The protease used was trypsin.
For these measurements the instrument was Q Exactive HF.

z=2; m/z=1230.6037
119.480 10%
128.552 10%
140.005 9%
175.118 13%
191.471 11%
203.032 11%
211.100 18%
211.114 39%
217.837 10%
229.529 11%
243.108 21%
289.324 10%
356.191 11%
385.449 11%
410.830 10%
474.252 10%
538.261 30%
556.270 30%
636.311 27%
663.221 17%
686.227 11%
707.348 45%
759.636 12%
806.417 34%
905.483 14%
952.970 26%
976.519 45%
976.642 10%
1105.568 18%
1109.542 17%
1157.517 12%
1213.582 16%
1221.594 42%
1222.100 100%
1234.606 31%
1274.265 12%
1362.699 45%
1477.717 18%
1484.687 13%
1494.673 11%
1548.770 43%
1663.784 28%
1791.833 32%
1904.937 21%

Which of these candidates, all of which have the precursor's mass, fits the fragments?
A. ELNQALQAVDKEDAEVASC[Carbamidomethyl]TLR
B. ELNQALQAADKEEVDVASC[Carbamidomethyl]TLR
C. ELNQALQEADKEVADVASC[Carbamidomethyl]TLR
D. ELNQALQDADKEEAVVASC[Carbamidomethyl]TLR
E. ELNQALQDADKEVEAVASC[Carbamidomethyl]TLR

D
b and y ions matched in the spectrum: 10 for A, 10 for B, 10 for C, 18 for D and 15 for E.

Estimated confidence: 99%
Assignments: {"prec-NH3++": 1222.10, "y9": 976.52, "y6": 707.35, "y12": 1362.70, "y14": 1548.77, "prec-H2O++": 1221.59, "y7": 806.42, "y16": 1791.83, "y11": 1234.61, "b5-H2O": 538.26, "b5": 556.27, "y15": 1663.78, "y5": 636.31, "y17++": 952.97, "y17": 1904.94, "int. NQ": 243.11, "y10": 1105.57, "y13": 1477.72, "y20++": 1109.54, "y8": 905.48, "y1": 175.12, "b13": 1484.69, "int. LNQ": 356.19}